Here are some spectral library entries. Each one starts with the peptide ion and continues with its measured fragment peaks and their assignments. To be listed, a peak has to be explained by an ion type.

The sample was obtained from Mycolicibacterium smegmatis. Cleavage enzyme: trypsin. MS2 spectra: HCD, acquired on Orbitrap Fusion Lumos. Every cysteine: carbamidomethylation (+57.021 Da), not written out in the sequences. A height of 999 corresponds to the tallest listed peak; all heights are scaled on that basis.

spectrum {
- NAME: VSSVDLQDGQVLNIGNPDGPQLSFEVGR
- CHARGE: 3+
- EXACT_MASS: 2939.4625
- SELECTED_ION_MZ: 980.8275
#ProductMz,I(rel),Ion
159.112,52,a2
175.118,82,y1
187.107,111,b2
213.086,117,internal-PD
228.133,200,internal-QV
232.140,435,y2
256.129,185,b3-H2O
270.107,100,internal-PDG
285.154,106,internal-GQV
301.113,133,internal-QDG
327.202,136,internal-VLN
331.208,201,y3
355.197,110,b4-H2O
460.250,188,y4
470.225,94,b5-H2O
488.233,116,b5
516.773,93,y9²⁺
536.284,63,y10-H2O²⁺
545.286,75,y10²⁺
583.305,98,b6-H2O
607.318,203,y5
642.319,117,y12-H2O²⁺
651.325,999,y12²⁺
694.349,855,y6
729.375,125,b7
793.396,108,y15²⁺
807.432,274,y7
918.457,98,y8-NH3
1029.482,192,b10
1032.542,283,y9
1089.564,906,y10
1128.545,157,b11
1204.596,181,y11
1283.631,159,y12-H2O
1301.642,737,y12
1455.688,77,y14-NH3
1472.708,196,y14
}
Est. probability: 0.99